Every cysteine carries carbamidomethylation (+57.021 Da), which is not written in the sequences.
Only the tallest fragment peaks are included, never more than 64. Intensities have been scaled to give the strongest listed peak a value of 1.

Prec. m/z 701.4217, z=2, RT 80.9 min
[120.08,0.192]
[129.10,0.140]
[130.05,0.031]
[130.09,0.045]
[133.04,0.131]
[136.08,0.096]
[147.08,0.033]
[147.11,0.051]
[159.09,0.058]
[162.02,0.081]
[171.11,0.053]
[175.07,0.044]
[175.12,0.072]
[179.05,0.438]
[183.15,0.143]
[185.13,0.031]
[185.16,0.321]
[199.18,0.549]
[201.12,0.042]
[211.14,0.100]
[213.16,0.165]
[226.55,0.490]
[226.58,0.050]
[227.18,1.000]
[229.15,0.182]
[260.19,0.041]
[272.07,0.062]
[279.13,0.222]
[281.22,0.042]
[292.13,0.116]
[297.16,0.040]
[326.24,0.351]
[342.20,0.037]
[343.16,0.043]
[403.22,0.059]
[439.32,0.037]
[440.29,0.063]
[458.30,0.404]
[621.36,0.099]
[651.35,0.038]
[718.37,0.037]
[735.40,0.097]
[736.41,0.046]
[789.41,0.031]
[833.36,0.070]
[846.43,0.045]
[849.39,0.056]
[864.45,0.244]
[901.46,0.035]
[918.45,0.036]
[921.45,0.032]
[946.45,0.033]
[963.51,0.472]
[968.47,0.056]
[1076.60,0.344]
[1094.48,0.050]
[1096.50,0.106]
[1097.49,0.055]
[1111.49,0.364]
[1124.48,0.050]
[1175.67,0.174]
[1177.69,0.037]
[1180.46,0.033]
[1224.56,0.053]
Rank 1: LLVIVENYPTLK, probability 0.99
Monoisotopic mass: 1400.8279 Da
Share of listed intensity explained: 55%
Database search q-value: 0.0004
Order taken from the database: P9-T10
Assignments:
m/z 227.18: b2
m/z 199.18: a2
m/z 963.51: y8
m/z 458.30: y4
m/z 326.24: b3
m/z 1076.60: y9
m/z 185.16: int. LV-CO
m/z 864.45: y7
m/z 1175.67: y10
m/z 213.16: int. LV
m/z 129.10: y1-H2O
m/z 621.36: y5
m/z 735.40: y6
m/z 136.08: imm. Y
m/z 440.29: y4-H2O
m/z 147.11: y1
m/z 130.09: y1-NH3
m/z 846.43: y7-H2O
m/z 343.16: int. VEN
m/z 260.19: y2
m/z 342.20: int. IVE
m/z 439.32: b4

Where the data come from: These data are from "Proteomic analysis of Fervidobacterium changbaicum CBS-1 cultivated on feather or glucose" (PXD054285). Sample organism: Fervidobacterium changbaicum. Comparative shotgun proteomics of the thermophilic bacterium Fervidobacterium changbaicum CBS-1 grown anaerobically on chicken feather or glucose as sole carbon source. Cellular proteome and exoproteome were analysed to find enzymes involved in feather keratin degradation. Conditions of this sample: strain: CBS-1; genome: CP026721. Peptides were generated by digestion with trypsin. Tandem mass spectra were obtained on Orbitrap Exploris 480.